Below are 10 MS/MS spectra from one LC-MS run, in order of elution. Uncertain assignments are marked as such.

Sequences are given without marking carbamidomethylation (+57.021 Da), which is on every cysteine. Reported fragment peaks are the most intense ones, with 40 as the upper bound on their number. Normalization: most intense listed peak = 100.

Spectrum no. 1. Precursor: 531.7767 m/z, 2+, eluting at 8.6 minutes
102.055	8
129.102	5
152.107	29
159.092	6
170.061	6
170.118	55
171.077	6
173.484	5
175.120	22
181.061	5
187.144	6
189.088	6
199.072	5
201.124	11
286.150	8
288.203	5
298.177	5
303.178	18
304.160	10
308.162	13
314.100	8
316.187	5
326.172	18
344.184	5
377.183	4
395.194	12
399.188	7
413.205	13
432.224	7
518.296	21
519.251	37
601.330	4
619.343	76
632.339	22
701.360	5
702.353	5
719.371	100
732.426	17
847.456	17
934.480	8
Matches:
1) EK(hib)SLSEQR: 90%
Bond coverage: 6 of 7
Residues the ladder does not order: E1-K2
Peak assignments: 102.06 (a1) | 175.12 (y1) | 201.12 (int SL) | 286.15 (y2-NH3) | 303.18 (y2) | 308.16 (y5-NH3^2) | 316.19 (a2) | 326.17 (b2-H2O) | 344.18 (b2) | 413.21 (b3-H2O) | 432.22 (y3) | 519.25 (y4) | 632.34 (y5) | 701.36 (y6-H2O) | 719.37 (y6)

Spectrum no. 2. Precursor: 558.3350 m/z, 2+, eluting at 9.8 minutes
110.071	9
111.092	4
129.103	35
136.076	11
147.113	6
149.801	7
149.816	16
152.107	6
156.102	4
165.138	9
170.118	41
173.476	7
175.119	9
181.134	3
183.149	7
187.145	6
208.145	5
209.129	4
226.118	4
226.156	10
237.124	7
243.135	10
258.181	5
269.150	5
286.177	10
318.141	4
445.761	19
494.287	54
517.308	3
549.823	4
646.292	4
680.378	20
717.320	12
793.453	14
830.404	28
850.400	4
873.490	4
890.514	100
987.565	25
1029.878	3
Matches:
1) KPPIYK(hib)QR: 85%
2) other: 15%
Bond coverage: 6 of 7
Residues the ladder does not order: K6-Q7
Peak assignments: 136.08 (Imm-Y) | 175.12 (y1) | 208.15 (b2-H2O) | 209.13 (b2-NH3) | 226.16 (b2) | 445.76 (y6^2) | 494.29 (y7^2) | 517.31 (y3) | 549.82 (prec-NH3^2) | 680.38 (y4) | 793.45 (y5) | 873.49 (y6-NH3) | 890.51 (y6) | 987.57 (y7)

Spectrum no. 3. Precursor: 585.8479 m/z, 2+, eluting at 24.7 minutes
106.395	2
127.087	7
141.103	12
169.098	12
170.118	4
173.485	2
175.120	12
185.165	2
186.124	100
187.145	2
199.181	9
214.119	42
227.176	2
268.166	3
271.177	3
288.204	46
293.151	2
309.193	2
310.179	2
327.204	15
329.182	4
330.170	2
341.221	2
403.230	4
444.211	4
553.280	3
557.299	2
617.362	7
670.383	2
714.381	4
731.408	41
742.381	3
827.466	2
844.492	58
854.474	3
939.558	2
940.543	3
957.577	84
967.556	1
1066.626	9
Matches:
1) NVLINK(hib)DIR: 90%
Bond coverage: 7 of 8
Protein match: Calreticulin (Calr, P14211)
Residues the ladder does not order: N1-V2
Peak assignments: 175.12 (y1) | 186.12 (a2) | 199.18 (int LI-CO) | 214.12 (b2) | 227.18 (int LI) | 271.18 (y2-NH3) | 288.20 (y2) | 309.19 (b3-H2O) | 310.18 (b3-NH3) | 327.20 (b3) | 329.18 (int NK(hib)) | 330.17 (int K(hib)D) | 341.22 (int LIN) | 403.23 (y3) | 444.21 (int NK(hib)D) | 557.30 (int INK(hib)D) | 617.36 (y4) | 714.38 (y5-NH3) | 731.41 (y5) | 827.47 (y6-NH3) | 844.49 (y6) | 939.56 (y7-H2O) | 940.54 (y7-NH3) | 957.58 (y7)

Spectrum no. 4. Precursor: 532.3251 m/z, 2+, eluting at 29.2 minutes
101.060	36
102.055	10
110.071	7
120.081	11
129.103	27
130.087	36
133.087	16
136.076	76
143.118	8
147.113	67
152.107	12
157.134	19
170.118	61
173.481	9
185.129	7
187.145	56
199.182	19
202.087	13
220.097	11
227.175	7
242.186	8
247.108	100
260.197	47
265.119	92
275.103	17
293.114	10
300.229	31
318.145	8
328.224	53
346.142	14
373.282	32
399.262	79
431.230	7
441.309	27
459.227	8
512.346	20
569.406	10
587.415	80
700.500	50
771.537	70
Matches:
1) EYALK(hib)IIK: 90%
Bond coverage: 6 of 7
Protein match: Serine/threonine-protein kinase DCLK1 (Dclk1, Q9JLM8)
Residues the ladder does not order: E1-Y2
Peak assignments: 102.06 (a1) | 129.10 (y1-H2O) | 130.09 (y1-NH3) | 136.08 (Imm-Y) | 147.11 (y1) | 157.13 (int AL-CO) | 185.13 (int AL) | 199.18 (int II-CO) | 227.18 (int II) | 242.19 (y2-H2O) | 260.20 (y2) | 265.12 (a2) | 275.10 (b2-H2O) | 293.11 (b2) | 300.23 (int LK(hib)-CO) | 328.22 (int LK(hib)) | 346.14 (b3-H2O) | 373.28 (y3) | 399.26 (int ALK(hib)) | 441.31 (int LK(hib)I) | 459.23 (b4-H2O) | 512.35 (int ALK(hib)I) | 569.41 (y4-H2O) | 587.42 (y4) | 700.50 (y5) | 771.54 (y6)

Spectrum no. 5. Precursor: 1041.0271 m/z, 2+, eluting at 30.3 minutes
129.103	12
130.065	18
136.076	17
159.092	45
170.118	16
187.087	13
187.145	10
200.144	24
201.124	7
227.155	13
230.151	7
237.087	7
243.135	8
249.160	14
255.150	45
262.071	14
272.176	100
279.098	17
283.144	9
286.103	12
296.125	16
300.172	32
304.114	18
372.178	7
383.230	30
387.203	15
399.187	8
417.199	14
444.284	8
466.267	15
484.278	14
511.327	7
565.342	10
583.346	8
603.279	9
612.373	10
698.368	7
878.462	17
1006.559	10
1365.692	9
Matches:
1) WLSSEIEETKPAK(hib)TVNY: 40%
2) other: 60%
Peak assignments: 136.08 (Imm-Y) | 159.09 (Imm-W) | 201.12 (int LS) | 230.15 (int TK) | 243.14 (int EI) | 272.18 (a2) | 279.10 (y2-NH3) | 286.10 (int SSE-H2O) | 296.13 (y2) | 300.17 (b2) | 304.11 (int SSE) | 372.18 (int EIE) | 383.23 (int PAK(hib)) | 387.20 (b3) | 417.20 (int LSSE) | 484.28 (int PAK(hib)T) | 511.33 (int KPAK(hib)) | 583.35 (int PAK(hib)TV) | 603.28 (b5) | 878.46 (y7) | 1006.56 (y8) | 1365.69 (y11)

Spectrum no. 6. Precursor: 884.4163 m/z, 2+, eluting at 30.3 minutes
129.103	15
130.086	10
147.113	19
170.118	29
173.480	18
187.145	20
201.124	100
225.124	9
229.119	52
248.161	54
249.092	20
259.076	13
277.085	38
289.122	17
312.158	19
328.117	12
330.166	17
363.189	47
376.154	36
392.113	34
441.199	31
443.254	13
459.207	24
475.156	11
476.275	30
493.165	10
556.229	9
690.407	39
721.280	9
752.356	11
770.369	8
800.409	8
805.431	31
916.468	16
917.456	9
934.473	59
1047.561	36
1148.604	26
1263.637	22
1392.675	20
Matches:
1) DIM(ox)EDTIEDK(hib)LDTK: 90%
Bond coverage: 12 of 13
Protein match: Syntaxin-binding protein 1 (Stxbp1, O08599)
Residues the ladder does not order: D1-I2
Peak assignments: 129.10 (y1-H2O) | 130.09 (y1-NH3) | 147.11 (y1) | 201.12 (a2) | 229.12 (b2) | 248.16 (y2) | 249.09 (int M(ox)E-CO) | 259.08 (int M(ox)E-H2O) | 277.09 (int M(ox)E) | 312.16 (b3-CH4SO) | 330.17 (int DK(hib)) | 363.19 (y3) | 376.15 (b3) | 392.11 (int M(ox)ED) | 441.20 (b4-CH4SO) | 443.25 (int DK(hib)L) | 459.21 (int EDK(hib)) | 476.28 (y4) | 493.17 (int M(ox)EDT) | 556.23 (b5-CH4SO) | 690.41 (y5) | 721.28 (b6) | 770.37 (y12^2) | 805.43 (y6) | 916.47 (y7-H2O) | 917.46 (y7-NH3) | 934.47 (y7) | 1047.56 (y8) | 1148.60 (y9) | 1263.64 (y10) | 1392.68 (y11)

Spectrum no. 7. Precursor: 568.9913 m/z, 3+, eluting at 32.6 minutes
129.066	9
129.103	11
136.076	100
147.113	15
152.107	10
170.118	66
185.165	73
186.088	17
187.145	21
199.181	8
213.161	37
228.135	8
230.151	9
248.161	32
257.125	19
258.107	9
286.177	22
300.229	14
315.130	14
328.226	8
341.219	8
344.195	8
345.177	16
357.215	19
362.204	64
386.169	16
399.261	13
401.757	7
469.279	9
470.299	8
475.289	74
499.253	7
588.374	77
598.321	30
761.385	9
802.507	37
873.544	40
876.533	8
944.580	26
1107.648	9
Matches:
1) VLAGQEYAAK(hib)IINTK: 90%
Bond coverage: 12 of 14
Protein match: Calcium/calmodulin-dependent protein kinase type II subunit alpha (Camk2a, P11798)
Residues the ladder does not order: V1-L2, A3-G4
Peak assignments: 129.07 (int AG) | 129.10 (y1-H2O) | 136.08 (Imm-Y) | 147.11 (y1) | 185.17 (a2) | 186.09 (int GQ) | 213.16 (b2) | 228.14 (int IN) | 230.15 (y2-H2O) | 248.16 (y2) | 257.13 (int AGQ) | 286.18 (y5-NH3^2) | 300.23 (int K(hib)I-CO) | 315.13 (int GQE) | 328.23 (int K(hib)I) | 341.22 (b4) | 344.20 (y3-H2O) | 345.18 (y3-NH3) | 357.22 (int AAK(hib)) | 362.20 (y3) | 386.17 (int AGQE) | 399.26 (int AK(hib)I) | 401.76 (y6^2) | 469.28 (b5) | 470.30 (int AAK(hib)I) | 475.29 (y4) | 588.37 (y5) | 598.32 (b6) | 761.39 (b7) | 802.51 (y6) | 873.54 (y7) | 944.58 (y8) | 1107.65 (y9)

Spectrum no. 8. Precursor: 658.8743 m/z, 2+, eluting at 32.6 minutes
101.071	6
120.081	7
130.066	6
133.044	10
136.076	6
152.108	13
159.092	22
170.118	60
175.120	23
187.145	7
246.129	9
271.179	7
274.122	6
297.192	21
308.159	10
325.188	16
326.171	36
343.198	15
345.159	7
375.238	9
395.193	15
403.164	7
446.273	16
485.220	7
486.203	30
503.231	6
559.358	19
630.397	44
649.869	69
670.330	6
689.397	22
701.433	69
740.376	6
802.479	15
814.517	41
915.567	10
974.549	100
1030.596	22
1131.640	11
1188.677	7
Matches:
1) QK(hib)CLAALASLR: 90%
Bond coverage: 9 of 10
Protein match: Interleukin enhancer-binding factor 3 (Ilf3, Q9Z1X4)
Residues the ladder does not order: S9-L10
Peak assignments: 101.07 (a1) | 133.04 (Imm-C(cam)) | 175.12 (y1) | 246.13 (int CL-CO) | 271.18 (y2-NH3) | 274.12 (int CL) | 325.19 (b2-H2O) | 326.17 (b2-NH3) | 343.20 (b2) | 345.16 (int CLA) | 375.24 (y3) | 446.27 (y4) | 485.22 (b3-H2O) | 486.20 (b3-NH3) | 503.23 (b3) | 559.36 (y5) | 630.40 (y6) | 649.87 (prec-H2O^2) | 670.33 (b5-NH3) | 701.43 (y7) | 740.38 (b6-H2O) | 814.52 (y8) | 974.55 (y9) | 1188.68 (y10)

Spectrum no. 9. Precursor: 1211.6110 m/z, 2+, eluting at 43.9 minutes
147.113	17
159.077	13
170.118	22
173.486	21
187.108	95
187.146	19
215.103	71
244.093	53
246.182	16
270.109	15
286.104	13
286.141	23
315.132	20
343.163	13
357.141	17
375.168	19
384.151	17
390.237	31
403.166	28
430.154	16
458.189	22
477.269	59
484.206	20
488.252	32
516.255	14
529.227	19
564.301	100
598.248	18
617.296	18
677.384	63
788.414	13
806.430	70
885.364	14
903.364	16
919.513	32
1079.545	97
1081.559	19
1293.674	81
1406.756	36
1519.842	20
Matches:
1) DVAGDASESALLK(hib)CIELSSGSVK: 90%
Bond coverage: 17 of 22
Protein match: Sodium/potassium-transporting ATPase subunit alpha-3 (Atp1a3, Q6PIC6)
Residues the ladder does not order: D1-V2, S7-A10, G20-S21
Peak assignments: 147.11 (y1) | 159.08 (int AS) | 187.11 (a2) | 215.10 (b2) | 244.09 (int AGD) | 246.18 (y2) | 286.14 (b3) | 315.13 (int AGDA) | 343.16 (b4) | 375.17 (int K(hib)C) | 390.24 (y4) | 403.17 (int CIE) | 458.19 (b5) | 477.27 (y5) | 488.25 (int LK(hib)C) | 529.23 (b6) | 564.30 (y6) | 598.25 (b7-H2O) | 617.30 (int K(hib)CIE) | 677.38 (y7) | 788.41 (y8-H2O) | 806.43 (y8) | 885.36 (b10-H2O) | 903.36 (b10) | 919.51 (y9) | 1079.55 (y10) | 1293.67 (y11) | 1406.76 (y12) | 1519.84 (y13)

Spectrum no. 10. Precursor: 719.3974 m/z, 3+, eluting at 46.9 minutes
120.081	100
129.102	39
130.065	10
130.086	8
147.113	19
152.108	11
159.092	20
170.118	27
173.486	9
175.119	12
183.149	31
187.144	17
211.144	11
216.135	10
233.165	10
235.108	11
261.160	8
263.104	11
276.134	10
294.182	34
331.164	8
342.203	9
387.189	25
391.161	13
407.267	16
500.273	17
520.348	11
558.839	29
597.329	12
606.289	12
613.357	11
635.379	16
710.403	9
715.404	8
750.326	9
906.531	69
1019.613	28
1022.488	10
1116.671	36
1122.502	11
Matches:
1) SKDFQLFSSPLGK(hib)DLLFK: 90%
Bond coverage: 11 of 17
Protein match: Serotransferrin (Tf, Q921I1)
Residues the ladder does not order: S1-K2, F4-Q5, L6-S9, G12-K13
Peak assignments: 120.08 (Imm-F) | 129.10 (y1-H2O) | 130.09 (y1-NH3) | 147.11 (y1) | 183.15 (int PL-CO) | 211.14 (int PL) | 216.14 (b2) | 233.17 (int LF-CO) | 235.11 (int FS) | 261.16 (int LF) | 263.10 (int DF) | 276.13 (int FQ) | 294.18 (y2) | 331.16 (b3) | 342.20 (int DLL) | 387.19 (int GK(hib)D) | 391.16 (int DFQ) | 407.27 (y3) | 500.27 (int LGK(hib)D) | 520.35 (y4) | 558.84 (y9^2) | 597.33 (int PLGK(hib)D) | 606.29 (b5) | 635.38 (y5) | 710.40 (y12-H2O^2) | 906.53 (y7) | 1019.61 (y8) | 1022.49 (b9-H2O) | 1116.67 (y9)

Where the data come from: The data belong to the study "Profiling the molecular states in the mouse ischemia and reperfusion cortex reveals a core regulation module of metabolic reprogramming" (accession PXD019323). Organism: Mus musculus. Protein cleavage by trypsin. The mass spectrometer used was Q Exactive Plus, with HCD as the fragmentation method.